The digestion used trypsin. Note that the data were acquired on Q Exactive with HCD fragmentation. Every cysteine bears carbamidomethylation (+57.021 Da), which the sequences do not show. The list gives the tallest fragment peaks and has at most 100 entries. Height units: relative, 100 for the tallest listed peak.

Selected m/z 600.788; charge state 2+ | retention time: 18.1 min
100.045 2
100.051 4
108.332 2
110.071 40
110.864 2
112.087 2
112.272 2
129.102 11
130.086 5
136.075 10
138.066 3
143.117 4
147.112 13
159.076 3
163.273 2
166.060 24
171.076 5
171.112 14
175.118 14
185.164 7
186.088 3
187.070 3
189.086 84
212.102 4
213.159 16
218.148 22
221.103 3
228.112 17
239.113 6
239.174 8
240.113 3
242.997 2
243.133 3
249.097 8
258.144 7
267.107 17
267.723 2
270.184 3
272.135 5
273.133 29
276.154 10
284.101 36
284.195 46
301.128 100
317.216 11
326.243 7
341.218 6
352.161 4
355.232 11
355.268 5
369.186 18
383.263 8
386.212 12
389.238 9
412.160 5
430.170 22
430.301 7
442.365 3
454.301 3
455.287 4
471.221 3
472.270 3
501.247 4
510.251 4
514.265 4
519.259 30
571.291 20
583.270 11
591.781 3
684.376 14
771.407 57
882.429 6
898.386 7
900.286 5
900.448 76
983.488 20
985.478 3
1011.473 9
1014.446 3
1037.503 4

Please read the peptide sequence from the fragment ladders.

For the precursor at m/z 600.788 in charge state 2+, the neutral mass is 1199.561 Da.

y ladder, read from the C-terminal end, beginning with water plus a proton (19.018):
y1 175.118: +156.100 = R
y3 386.212: +211.094 = a mass that would fit N + P
y4 514.265: +128.053 = Q
y5 571.291: +57.026 = G
y6 684.376: +113.085 = L/I
y7 771.407: +87.031 = S
y8 900.448: +129.041 = E
y9 1037.503: +137.055 = H
Subtract the last y ion from the whole peptide (MH+): 163.07 = Y

Reading from the N-terminal end, the b series starts at a proton (1.007):
b2 301.128: +300.121 = a mass that would fit H + Y, or N + W
b3 430.170: +129.042 = E

That gives YHESLGQ(211.094 Da)R; these steps do not settle the rest. Any L could be I.

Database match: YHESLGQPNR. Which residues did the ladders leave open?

Gap 211.094 -> PN (211.096)
Whole peptide: calculated 1199.568 Da, measured 1199.561.

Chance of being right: 0.99
Identified fragments: 110.071 imm(H), 112.087 imm(R-NH3), 136.075 imm(Y), 143.117 internal LG-CO, 171.112 internal LG, 175.118 y1, 186.088 internal GQ, 212.102 internal PN, 239.113 internal HE-CO, 249.097 internal HE-H2O, 258.144 internal SLG, 267.107 internal HE, 272.135 y2-NH3, 273.133 a2, 301.128 b2, 369.186 y3-NH3, 386.212 y3, 412.160 b3-H2O, 430.170 b3, 510.251 y9-H2O++, 514.265 y4, 519.259 y9++, 571.291 y5, 591.781 prec-H2O++, 684.376 y6, 771.407 y7, 900.448 y8, 1037.503 y9